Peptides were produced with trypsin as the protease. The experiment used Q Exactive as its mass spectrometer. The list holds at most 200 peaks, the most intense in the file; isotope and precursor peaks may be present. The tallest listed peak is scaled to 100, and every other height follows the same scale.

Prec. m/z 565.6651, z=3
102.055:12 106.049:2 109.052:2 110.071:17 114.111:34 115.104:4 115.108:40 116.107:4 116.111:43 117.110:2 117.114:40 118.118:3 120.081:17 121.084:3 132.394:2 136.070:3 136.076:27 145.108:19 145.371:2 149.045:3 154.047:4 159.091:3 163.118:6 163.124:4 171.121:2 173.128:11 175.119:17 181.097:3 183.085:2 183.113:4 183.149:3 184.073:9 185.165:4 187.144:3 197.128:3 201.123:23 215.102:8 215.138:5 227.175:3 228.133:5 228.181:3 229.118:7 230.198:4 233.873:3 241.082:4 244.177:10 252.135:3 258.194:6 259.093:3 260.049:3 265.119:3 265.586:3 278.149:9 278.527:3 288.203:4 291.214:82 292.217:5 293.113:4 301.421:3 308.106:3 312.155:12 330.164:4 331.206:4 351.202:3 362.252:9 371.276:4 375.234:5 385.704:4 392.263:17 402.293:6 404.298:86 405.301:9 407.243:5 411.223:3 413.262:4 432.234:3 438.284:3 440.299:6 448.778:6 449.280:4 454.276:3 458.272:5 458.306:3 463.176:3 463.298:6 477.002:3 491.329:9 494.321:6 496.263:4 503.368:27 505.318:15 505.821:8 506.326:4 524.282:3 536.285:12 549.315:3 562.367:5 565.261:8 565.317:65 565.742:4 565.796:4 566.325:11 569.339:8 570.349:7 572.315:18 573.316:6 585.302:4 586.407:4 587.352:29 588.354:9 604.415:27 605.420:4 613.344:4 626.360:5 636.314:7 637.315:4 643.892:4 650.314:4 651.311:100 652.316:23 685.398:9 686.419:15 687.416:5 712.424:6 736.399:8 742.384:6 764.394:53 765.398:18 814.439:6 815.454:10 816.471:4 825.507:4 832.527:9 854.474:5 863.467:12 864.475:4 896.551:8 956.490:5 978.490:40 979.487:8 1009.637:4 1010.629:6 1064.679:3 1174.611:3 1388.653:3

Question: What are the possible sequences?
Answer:
1. (+144.10)-VYEDLVDLTVLK(+144.10)	99%

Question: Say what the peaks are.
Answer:
| m/z | ion |
|---|---|
| 102.055 | immonium E |
| 114.111 | reporter |
| 115.104 | reporter |
| 115.108 | reporter |
| 116.107 | reporter |
| 116.111 | reporter |
| 117.110 | reporter |
| 117.114 | reporter |
| 118.118 | reporter 13C |
| 136.076 | immonium Y |
| 145.108 | tag ion |
| 173.128 | TV-CO internal |
| 183.113 | TV-H2O internal |
| 187.144 | LT-CO internal |
| 197.128 | LT-H2O internal |
| 201.123 | TV internal |
| 215.102 | VD internal |
| 215.138 | LT internal |
| 229.118 | DL internal |
| 244.177 | b1 |
| 265.119 | YE-CO internal |
| 291.214 | y1 |
| 292.217 | y1 13C |
| 293.113 | YE internal |
| 312.155 | DLT-H2O internal |
| 330.164 | DLT internal |
| 404.298 | y2 |
| 405.301 | y2 13C |
| 407.243 | b2 |
| 503.368 | y3 |
| 536.285 | b3 |
| 586.407 | y4-H2O |
| 604.415 | y4 |
| 605.420 | y4 13C |
| 651.311 | b4 |
| 652.316 | b4 13C |
| 736.399 | a5 |
| 764.394 | b5 |
| 765.398 | b5 13C |
| 832.527 | y6 |
| 863.467 | b6 |
| 864.475 | b6 13C |
| 978.490 | b7 |
| 979.487 | b7 13C |
| 1174.611 | b9-H2O |

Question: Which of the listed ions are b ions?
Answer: b1, b2, b3, b4, b5, b6 and b7.

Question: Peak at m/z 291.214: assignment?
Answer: Peak at m/z 291.214, assigned y1: the last residue (K), charge 1+.

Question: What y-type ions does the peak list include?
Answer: y1, y2, y3, y4 and y6.

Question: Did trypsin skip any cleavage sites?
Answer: Missed cleavages: none.